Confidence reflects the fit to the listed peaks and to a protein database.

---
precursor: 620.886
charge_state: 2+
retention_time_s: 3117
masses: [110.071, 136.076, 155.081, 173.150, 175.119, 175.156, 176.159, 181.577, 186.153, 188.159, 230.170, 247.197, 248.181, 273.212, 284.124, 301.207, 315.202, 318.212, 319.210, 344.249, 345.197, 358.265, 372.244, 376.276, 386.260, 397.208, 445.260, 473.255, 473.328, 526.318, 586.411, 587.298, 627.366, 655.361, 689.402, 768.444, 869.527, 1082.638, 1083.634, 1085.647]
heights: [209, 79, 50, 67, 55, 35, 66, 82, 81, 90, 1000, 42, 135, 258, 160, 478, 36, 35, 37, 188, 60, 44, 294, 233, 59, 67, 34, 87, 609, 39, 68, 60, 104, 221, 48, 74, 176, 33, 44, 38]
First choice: (+229.16)-AAPGELPK(+229.16) (prob. 0.99)
Molecular formula: C51[13C]8H99N11[15N]2O15
Monoisotopic mass: 1239.7593 Da
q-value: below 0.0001
Protein match: Kinesin-like protein KIF3C (Kif3c, O35066)
Organism: Mus musculus
Residues whose order the peaks leave open: P3-G4
Ion assignments:
mz,ion
376.276,y1
473.328,y2
586.411,y3
869.527,y6
301.207,b1
372.244,b2
526.318,b4
655.361,b5
768.444,b6
358.265,y1-H2O
273.212,a1
344.249,a2
627.366,a5
155.081,int(PG)
284.124,int(PGE)
397.208,int(PGEL)
230.170,intact tag

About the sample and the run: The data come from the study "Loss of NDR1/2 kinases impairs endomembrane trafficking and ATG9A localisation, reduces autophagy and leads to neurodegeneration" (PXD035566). The specimen is from Mus musculus. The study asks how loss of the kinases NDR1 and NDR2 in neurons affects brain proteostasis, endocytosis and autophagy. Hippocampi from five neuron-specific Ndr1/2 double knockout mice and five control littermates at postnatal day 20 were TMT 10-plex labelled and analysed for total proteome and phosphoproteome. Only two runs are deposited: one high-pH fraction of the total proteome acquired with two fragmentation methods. Hippocampus lysis, trypsin digestion, TMT 10-plex labelling, pooling, C18 cleanup, sequential TiO2/Fe-NTA phosphoenrichment (flow-through for total proteome), high-pH reversed-phase fractionation; DDA on Orbitrap Eclipse with HCD MS2 or SPS MS3. The sample was digested using trypsin. The instrument was Orbitrap Eclipse, and the fragmentation method was HCD.